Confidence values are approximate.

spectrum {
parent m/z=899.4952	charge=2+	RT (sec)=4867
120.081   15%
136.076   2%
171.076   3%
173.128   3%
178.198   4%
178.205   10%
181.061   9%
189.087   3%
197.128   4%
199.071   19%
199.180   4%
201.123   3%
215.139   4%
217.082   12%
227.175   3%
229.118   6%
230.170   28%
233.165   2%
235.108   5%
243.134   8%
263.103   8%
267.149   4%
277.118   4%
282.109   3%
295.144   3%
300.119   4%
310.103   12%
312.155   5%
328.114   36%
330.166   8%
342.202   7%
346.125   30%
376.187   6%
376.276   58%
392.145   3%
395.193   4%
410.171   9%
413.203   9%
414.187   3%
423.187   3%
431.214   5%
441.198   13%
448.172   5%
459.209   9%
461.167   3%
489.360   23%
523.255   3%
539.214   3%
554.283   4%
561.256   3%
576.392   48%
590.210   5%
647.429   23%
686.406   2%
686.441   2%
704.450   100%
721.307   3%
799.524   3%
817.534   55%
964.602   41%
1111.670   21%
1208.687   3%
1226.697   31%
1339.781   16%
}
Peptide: ESEIIDFFLGASLK(tmt)
Confidence: 0.99
Close rivals: nothing close
PTMs: a TMT 6/10/11-plex tag on K14 | Chemical formula: C81[13C]4H133N16[15N]O25 | Monoisotopic mass: 1796.9763 Da | Stretches of unproven order: E1-S2
Explained peaks: immonium F 120.081 | int(SL-CO) 173.128 | a2 189.087 | b2-H2O 199.071 | int(II-CO) 199.180 | int(SL) 201.123 | int(EI-CO) 215.139 | b2 217.082 | int(II) 227.175 | int(ID) 229.118 | cleaved tag 230.170 | int(DF-CO) 235.108 | int(EI) 243.134 | int(DF) 263.103 | int(FF-CO) 267.149 | int(FF) 295.144 | int(SEI-H2O) 312.155 | b3-H2O 328.114 | int(SEI) 330.166 | int(IID) 342.202 | b3 346.125 | int(IDF) 376.187 | y1 376.276 | int(DFF) 410.171 | a4 431.214 | b4-H2O 441.198 | b4 459.209 | y2 489.360 | int(IDFF) 523.255 | b5-H2O 554.283 | y3 576.392 | y4 647.429 | y5-H2O 686.441 | y5 704.450 | y6-H2O 799.524 | y6 817.534 | y7 964.602 | y8 1111.670 | y9-H2O 1208.687 | y9 1226.697 | y10 1339.781

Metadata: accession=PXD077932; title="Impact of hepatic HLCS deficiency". This one is from Mus musculus. Recorded for this sample: run type: fraction series; material: liver; genotype: Hlcs floxed; time: 24 h fasted; tmt mix: eGFP-injected control and iCre-injected Hlcs liver knockout; fraction: 7. Protein cleavage by trypsin. Fragmentation: HCD; instrument: Orbitrap Fusion Lumos.